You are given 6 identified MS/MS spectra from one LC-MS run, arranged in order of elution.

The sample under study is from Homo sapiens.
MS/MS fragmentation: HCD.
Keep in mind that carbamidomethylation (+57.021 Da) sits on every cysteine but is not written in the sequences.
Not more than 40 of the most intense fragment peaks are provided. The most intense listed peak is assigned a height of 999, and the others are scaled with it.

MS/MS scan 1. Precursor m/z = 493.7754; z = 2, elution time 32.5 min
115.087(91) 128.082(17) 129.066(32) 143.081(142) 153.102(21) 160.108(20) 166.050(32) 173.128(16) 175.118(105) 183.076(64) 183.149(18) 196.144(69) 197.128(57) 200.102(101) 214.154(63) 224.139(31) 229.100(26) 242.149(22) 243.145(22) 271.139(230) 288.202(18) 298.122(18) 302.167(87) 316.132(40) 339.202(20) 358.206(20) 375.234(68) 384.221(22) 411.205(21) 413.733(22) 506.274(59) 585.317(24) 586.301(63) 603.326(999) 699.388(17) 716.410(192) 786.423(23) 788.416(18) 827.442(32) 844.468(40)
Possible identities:
#1 AAQLPMSIR 99%
PTMs: none
Precursor error: -1.7 ppm
Precursor neutral mass: 985.536 Da
Peak identities:
m/z 115.09: a2
m/z 143.08: b2
m/z 175.12: y1
m/z 200.10: internal-AQ
m/z 214.15: internal-QL-CO
m/z 229.10: internal-PM
m/z 242.15: internal-QL
m/z 243.15: a3
m/z 271.14: b3
m/z 288.20: y2
m/z 298.12: internal-PMS-H2O
m/z 302.17: y5^2
m/z 316.13: internal-PMS
m/z 339.20: internal-QLP
m/z 358.21: y3-NH3
m/z 375.23: y3
m/z 384.22: b4
m/z 413.73: y7-H2O^2
m/z 506.27: y4
m/z 585.32: y5-H2O
m/z 586.30: y5-NH3
m/z 603.33: y5
m/z 699.39: y6-NH3
m/z 716.41: y6
m/z 827.44: y7-NH3
m/z 844.47: y7

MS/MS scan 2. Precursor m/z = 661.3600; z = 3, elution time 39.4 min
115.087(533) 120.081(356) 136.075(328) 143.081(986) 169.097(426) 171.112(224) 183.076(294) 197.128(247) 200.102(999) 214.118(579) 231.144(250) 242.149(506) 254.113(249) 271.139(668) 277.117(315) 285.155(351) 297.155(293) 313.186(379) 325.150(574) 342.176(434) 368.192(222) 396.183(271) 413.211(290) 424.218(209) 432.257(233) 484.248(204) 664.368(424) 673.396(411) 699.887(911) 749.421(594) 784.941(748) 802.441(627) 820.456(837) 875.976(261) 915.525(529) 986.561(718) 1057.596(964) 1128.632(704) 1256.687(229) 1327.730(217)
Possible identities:
#1 AAAQAAVAAQAAALEQLREK selected as M+1 90%
PTMs: none
Precursor neutral mass: 1981.058 Da (M+1 peak)
Peak identities:
m/z 115.09: a2
m/z 143.08: b2
m/z 171.11: internal-AV
m/z 200.10: internal-AQ
m/z 214.12: b3
m/z 242.15: internal-QL
m/z 271.14: internal-AAQ
m/z 313.19: internal-AAVA
m/z 325.15: b4-NH3
m/z 342.18: b4
m/z 396.18: b5-NH3
m/z 413.21: b5
m/z 432.26: y3
m/z 484.25: b6
m/z 664.37: y12^2
m/z 673.40: y5
m/z 699.89: y13^2
m/z 749.42: y14^2
m/z 784.94: y15^2
m/z 802.44: y6
m/z 820.46: y16^2
m/z 875.98: y17-NH3^2
m/z 915.53: y7
m/z 986.56: y8
m/z 1057.60: y9
m/z 1128.63: y10
m/z 1256.69: y11
m/z 1327.73: y12

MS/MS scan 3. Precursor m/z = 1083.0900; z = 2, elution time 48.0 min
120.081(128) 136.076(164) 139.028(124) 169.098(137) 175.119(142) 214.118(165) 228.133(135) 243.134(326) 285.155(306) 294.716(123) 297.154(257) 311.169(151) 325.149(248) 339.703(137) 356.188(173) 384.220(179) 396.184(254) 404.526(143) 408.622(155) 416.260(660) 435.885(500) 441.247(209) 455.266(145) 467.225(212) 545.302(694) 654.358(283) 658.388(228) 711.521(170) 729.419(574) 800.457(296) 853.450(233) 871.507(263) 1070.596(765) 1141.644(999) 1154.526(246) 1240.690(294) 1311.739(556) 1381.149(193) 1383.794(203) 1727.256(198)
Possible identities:
#1 AAVQAAAAQAAVAAQAAALEQLR selected as M+1 90%
PTMs: none
Precursor neutral mass: 2164.165 Da (M+1 peak)
Peak identities:
m/z 175.12: y1
m/z 214.12: internal-AAA
m/z 228.13: internal-VQ
m/z 243.13: internal-LE
m/z 285.16: internal-AAAA
m/z 416.26: y3
m/z 441.25: b5
m/z 545.30: y4
m/z 654.36: b8
m/z 658.39: y5
m/z 729.42: y6
m/z 800.46: y7
m/z 853.45: b10
m/z 871.51: y8
m/z 1070.60: y10
m/z 1141.64: y11
m/z 1240.69: y12
m/z 1311.74: y13

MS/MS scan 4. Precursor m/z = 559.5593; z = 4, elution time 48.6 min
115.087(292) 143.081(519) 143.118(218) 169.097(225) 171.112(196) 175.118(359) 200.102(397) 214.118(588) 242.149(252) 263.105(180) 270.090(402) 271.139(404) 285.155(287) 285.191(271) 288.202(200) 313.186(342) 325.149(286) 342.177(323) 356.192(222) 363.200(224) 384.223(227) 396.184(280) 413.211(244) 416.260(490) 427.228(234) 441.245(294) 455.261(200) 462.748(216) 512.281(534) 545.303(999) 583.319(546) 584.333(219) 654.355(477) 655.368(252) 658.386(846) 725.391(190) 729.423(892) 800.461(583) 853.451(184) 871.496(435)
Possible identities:
#1 AAAVQAAAAQAAVAAQAAALEQLR 99%
PTMs: none
Precursor error: -2.2 ppm
Precursor neutral mass: 2234.208 Da
Peak identities:
m/z 115.09: a2
m/z 143.08: b2
m/z 143.12: internal-AV-CO
m/z 171.11: internal-AV
m/z 175.12: y1
m/z 200.10: internal-QA
m/z 214.12: b3
m/z 242.15: internal-QL
m/z 271.14: internal-QAA
m/z 285.16: internal-AAAA
m/z 285.19: a4
m/z 288.20: y2
m/z 313.19: b4
m/z 342.18: internal-QAAA
m/z 416.26: y3
m/z 441.25: b5
m/z 512.28: b6
m/z 545.30: y4
m/z 583.32: b7
m/z 654.36: b8
m/z 658.39: y5
m/z 725.39: b9
m/z 729.42: y6
m/z 800.46: y7
m/z 853.45: b10
m/z 871.50: y8

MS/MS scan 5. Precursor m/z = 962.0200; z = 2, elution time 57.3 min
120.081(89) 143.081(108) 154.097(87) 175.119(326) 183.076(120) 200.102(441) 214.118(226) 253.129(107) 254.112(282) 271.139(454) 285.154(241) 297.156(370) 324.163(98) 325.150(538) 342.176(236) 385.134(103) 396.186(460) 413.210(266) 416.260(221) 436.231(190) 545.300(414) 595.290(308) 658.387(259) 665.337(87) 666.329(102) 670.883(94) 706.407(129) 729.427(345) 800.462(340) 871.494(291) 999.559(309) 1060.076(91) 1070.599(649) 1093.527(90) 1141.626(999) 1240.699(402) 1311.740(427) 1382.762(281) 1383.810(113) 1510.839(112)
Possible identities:
#1 QAAAAQAAVAAQAAALEQLR 99%
PTMs: none
Precursor error: -4.1 ppm
Precursor neutral mass: 1922.025 Da
Peak identities:
m/z 143.08: internal-AA
m/z 175.12: y1
m/z 183.08: b2-NH3
m/z 200.10: b2
m/z 214.12: internal-AAA
m/z 253.13: b3-H2O
m/z 254.11: b3-NH3
m/z 271.14: b3
m/z 285.15: internal-AAAA
m/z 324.16: b4-H2O
m/z 325.15: b4-NH3
m/z 342.18: b4
m/z 396.19: b5-NH3
m/z 413.21: b5
m/z 416.26: y3
m/z 545.30: y4
m/z 595.29: b7-NH3
m/z 658.39: y5
m/z 665.34: b8-H2O
m/z 666.33: b8-NH3
m/z 729.43: y6
m/z 800.46: y7
m/z 871.49: y8
m/z 999.56: y9
m/z 1070.60: y10
m/z 1141.63: y11
m/z 1240.70: y12
m/z 1311.74: y13
m/z 1382.76: y14
m/z 1510.84: y15

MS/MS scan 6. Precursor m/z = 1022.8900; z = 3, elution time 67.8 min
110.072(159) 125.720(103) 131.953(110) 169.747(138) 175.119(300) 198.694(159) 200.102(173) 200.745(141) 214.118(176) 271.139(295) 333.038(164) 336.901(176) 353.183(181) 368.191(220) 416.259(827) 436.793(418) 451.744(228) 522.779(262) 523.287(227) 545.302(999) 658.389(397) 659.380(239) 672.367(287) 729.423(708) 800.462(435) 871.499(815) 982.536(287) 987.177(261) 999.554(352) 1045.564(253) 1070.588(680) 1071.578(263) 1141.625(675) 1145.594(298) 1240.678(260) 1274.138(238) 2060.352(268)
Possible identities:
#1 AGHPVVAAQAAAVQAAAAQAAVAAQAAALEQLR selected as M+1 90%
PTMs: none
Precursor neutral mass: 3065.648 Da (M+1 peak)
Peak identities:
m/z 110.07: imm(H)
m/z 175.12: y1
m/z 200.10: internal-AQ
m/z 214.12: internal-AAA
m/z 271.14: internal-AAQ
m/z 416.26: y3
m/z 451.74: b10^2
m/z 522.78: b12^2
m/z 545.30: y4
m/z 658.39: y5
m/z 729.42: y6
m/z 800.46: y7
m/z 871.50: y8
m/z 982.54: y9-NH3
m/z 999.55: y9
m/z 1070.59: y10
m/z 1141.63: y11
m/z 1240.68: y12